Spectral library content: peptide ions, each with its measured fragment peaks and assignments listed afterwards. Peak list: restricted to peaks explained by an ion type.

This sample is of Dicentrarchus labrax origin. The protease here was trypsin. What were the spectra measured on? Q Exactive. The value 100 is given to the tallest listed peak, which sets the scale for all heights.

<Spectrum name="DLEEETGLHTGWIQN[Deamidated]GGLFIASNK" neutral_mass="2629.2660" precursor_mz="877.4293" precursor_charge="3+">
<mzs>201.123 213.087 229.118 231.097 239.114 241.081 243.134 244.129 259.092 261.156 348.187 358.160 401.215 409.220 419.224 487.202 532.308 566.292 679.377 849.482 872.441 906.505 1008.015 1021.529 1131.577 1132.568 1149.591 1182.527 1262.673 1340.610 1350.600 1368.609 1481.688 1505.772 1606.823</mzs>
<intensities>100 4 40 5 4 10 7 5 16 10 18 14 4 4 32 6 17 4 21 6 4 23 4 42 7 19 16 10 5 7 4 14 8 5 6</intensities>
<annotation>"a2" "ET-H2O internal" "b2" "ET internal" "HT internal" "EE-H2O internal" "LE internal" "y2-NH3" "EE internal" "y2" "y3" "b3" "y4-H2O" "TGLH internal" "y4" "b4" "y5" "y11-H2O++" "y6" "y8" "y16++" "y9" "y19++" "y10" "y11-H2O" "y11-NH3" "y11" "b11" "y12" "a12" "b12-H2O" "b12" "b13" "y14" "y15"</annotation>
</Spectrum>
Probability: 0.99

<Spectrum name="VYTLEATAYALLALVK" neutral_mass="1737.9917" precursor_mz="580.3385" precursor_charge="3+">
<mzs>129.102 130.086 136.076 147.113 157.134 185.128 187.144 199.180 207.113 215.139 227.175 235.108 235.144 243.134 246.181 247.108 263.139 265.118 298.213 314.172 344.183 346.176 359.265 364.187 369.249 397.282 419.229 430.302 459.259 543.386 656.471 659.343 727.507 760.389 831.425 849.437 890.569 961.608 962.611</mzs>
<intensities>4 8 100 10 7 9 14 5 10 9 3 6 17 6 12 4 12 5 18 3 4 4 9 6 10 4 6 21 3 20 17 4 29 9 7 4 16 4 4</intensities>
<annotation>"y1-H2O" "y1-NH3" "imm(Y)" "y1" "AL-CO internal" "AL internal" "TL-CO internal" "LL-CO internal" "AY-CO internal" "TL internal" "LL internal" "AY internal" "a2" "LE internal" "y2" "YT-H2O internal" "b2" "YT internal" "ALL internal" "LEA internal" "TLE internal" "b3-H2O" "y3" "b3" "ALLA internal" "LALV internal" "AYAL internal" "y4" "b4-H2O" "y5" "y6" "b6-H2O" "y7" "b7-H2O" "b8-H2O" "b8" "y8" "y9" "y9 13C"</annotation>
</Spectrum>
Probability: 0.99